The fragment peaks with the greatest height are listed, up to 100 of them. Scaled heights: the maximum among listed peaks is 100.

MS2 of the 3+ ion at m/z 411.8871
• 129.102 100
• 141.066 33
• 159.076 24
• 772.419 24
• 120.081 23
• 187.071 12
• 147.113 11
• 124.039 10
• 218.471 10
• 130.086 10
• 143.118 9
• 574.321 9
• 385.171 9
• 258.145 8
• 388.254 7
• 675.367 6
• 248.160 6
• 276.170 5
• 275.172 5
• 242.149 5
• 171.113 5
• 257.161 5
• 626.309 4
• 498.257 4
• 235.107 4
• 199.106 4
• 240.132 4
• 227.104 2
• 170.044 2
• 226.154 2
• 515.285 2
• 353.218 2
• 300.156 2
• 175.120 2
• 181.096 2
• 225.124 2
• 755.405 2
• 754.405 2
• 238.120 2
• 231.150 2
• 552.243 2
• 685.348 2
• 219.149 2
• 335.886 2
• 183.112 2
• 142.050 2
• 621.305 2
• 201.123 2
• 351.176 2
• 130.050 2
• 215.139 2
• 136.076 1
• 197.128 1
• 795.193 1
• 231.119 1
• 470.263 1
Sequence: GEFKPTGELQK
Posterior probability: 0.99
Alternative assignments: none found
PTMs: none; Molecular formula: C55H88N14O18; Monoisotopic mass: 1232.6401 Da; Precursor error: -0.5 ppm; Matched intensity: 65%; Neutral mass: 1232.639 Da; Specificity: one end was not made by the enzyme
Marked peaks:
- y1, 147.113
- y2, 275.172
- y3, 388.254
- y5, 574.321
- y6, 675.367
- y7, 772.419
- b2, 187.071
- y1-H2O, 129.102
- y1-NH3, 130.086
- y2-H2O, 257.161
- y2-NH3, 258.145
- y7-H2O, 754.405
- y9-H2O++, 515.285
- a2, 159.076
- int. GEL, 300.156
- int. PTGE, 385.171
- int. PTGEL, 498.257
- int. PTGELQ, 626.309
- F immonium, 120.081

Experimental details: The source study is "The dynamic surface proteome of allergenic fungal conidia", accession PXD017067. Sample details: organism: Alternaria alternata; material: resting conidia. The sample was digested using trypsin. Acquisition instrument: Q Exactive.